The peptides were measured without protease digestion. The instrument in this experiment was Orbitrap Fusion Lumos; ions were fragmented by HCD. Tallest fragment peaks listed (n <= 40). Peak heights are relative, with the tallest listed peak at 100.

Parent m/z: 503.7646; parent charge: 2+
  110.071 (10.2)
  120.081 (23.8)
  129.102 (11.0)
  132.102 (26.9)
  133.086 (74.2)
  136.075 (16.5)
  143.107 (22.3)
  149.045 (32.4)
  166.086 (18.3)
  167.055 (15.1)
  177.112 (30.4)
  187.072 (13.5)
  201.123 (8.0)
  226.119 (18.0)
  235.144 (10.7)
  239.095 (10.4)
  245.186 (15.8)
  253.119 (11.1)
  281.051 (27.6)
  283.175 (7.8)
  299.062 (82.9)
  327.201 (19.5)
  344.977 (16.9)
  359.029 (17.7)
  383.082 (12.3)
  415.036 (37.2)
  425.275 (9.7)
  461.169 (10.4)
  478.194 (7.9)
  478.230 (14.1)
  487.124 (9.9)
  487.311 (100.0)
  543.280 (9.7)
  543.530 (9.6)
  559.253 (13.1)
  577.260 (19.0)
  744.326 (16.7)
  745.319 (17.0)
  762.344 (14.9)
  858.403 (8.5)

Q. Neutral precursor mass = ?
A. From (m/z − 1.00728) × 2 we get 1005.515 Da.

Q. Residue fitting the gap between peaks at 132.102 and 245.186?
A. The interval measures 113.084 and matches leucine or isoleucine (L/I), residue mass 113.084.

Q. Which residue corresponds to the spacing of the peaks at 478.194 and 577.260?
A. gap=99.066; residue=valine (V); residue mass=99.068

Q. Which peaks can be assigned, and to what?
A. y1+ (132.102), y2+ (245.186), b4+ (478.194), b5+ (577.260), b7+ (762.344), b4-NH3+ (461.169), b5-H2O+ (559.253), b7-H2O+ (744.326), b7-NH3+ (745.319), b8-NH3+ (858.403), Y immonium (136.075)

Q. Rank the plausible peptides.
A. QYGEVANLL [confident, 99%]

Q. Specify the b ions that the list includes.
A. b4, b5 and b7.